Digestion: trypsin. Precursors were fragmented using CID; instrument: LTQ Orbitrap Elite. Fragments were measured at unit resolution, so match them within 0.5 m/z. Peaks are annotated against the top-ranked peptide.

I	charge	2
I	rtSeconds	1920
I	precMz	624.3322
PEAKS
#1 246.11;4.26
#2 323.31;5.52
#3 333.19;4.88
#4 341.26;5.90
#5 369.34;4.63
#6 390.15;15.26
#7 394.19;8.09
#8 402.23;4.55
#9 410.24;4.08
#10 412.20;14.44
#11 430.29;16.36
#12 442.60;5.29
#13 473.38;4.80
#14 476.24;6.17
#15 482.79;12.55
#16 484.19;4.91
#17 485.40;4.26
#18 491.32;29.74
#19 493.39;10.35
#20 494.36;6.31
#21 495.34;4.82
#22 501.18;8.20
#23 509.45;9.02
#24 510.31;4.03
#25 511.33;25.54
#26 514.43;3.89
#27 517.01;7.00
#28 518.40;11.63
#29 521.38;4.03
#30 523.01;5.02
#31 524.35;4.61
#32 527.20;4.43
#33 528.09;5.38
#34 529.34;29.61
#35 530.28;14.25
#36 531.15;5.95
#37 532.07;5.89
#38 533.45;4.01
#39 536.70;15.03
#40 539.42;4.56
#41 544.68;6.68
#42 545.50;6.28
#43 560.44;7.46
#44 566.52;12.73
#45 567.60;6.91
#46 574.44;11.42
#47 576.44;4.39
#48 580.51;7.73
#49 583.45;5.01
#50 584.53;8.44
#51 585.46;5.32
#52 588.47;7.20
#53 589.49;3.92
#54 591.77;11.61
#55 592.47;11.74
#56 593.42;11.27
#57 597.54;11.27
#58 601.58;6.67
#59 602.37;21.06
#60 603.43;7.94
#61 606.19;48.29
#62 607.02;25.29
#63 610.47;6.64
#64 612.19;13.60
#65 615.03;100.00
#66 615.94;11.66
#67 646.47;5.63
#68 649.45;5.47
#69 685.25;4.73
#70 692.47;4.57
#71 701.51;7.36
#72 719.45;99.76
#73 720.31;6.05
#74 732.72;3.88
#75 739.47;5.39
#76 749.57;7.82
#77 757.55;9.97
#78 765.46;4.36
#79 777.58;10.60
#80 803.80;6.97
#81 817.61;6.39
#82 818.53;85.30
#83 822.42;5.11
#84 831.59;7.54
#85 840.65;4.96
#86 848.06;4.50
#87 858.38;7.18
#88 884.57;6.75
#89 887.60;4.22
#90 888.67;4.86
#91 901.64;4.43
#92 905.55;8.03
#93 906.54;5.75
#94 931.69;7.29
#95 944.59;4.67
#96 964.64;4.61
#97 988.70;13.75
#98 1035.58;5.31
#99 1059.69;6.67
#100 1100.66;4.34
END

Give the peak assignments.
y3 at 333.19; y4 at 390.15; y5 at 491.32; y7 at 719.45; y8 at 818.53; y10 at 988.70; y11 at 1059.69; b5 at 430.29; b6 at 529.34; b8 at 757.55; y6-H2O at 602.37; y7-H2O at 701.51; b5-H2O at 412.20; b6-H2O at 511.33; b7-H2O at 610.47; b8-H2O at 739.47; parent-H2O++ at 615.03; y7 iso1 at 720.31

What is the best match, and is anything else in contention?
  TSAGLVVETGSAR (prob. 0.99)

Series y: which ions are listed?
y3, y4, y5, y7, y8, y10 and y11.